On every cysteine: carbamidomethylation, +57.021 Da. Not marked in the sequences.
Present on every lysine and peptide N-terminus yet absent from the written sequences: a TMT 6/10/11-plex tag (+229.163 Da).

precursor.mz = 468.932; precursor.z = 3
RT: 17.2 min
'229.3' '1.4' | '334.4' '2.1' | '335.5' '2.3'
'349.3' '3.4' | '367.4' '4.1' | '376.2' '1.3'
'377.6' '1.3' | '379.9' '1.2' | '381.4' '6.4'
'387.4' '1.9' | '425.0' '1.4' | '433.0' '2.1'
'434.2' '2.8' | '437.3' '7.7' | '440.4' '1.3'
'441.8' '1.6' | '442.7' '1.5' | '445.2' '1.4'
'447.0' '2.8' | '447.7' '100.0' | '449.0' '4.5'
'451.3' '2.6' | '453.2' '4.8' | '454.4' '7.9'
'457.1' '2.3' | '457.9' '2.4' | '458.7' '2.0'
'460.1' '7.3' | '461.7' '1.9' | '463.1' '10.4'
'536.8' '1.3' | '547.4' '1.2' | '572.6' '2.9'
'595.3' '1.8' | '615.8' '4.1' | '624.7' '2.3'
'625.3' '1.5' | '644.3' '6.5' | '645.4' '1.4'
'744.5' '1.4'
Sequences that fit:
- RVM[Oxidation]EPLTASR [0.99]
Formula: C56[13C]4H106N17[15N]O18S
Monoisotopic mass: 1403.7758 Da
Share of listed intensity explained: 14%
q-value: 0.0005
Source protein: Suppressor of SWI4 1 homolog (PPAN, Q9NQ55)
Order not shown by the fragments: R1-E4, P5-L6, T7-S9
Labelled peaks: 463.1 prec-H2O³⁺, 644.3 y6, 381.4 b4²⁺, 615.8 b9²⁺, 434.2 y4, 645.4 y6 iso1

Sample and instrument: Sample origin: Homo sapiens. Conditions of this sample: run type: fraction series; material: hiPSC-derived pancreatic endocrine cells and adult pancreatic islets (mixed in TMT pool); extract: basic pH reversed-phase peptide fraction. For digestion, trypsin was used. Setup: Orbitrap Fusion, CID. Fragment m/z values are accurate only to about 0.5.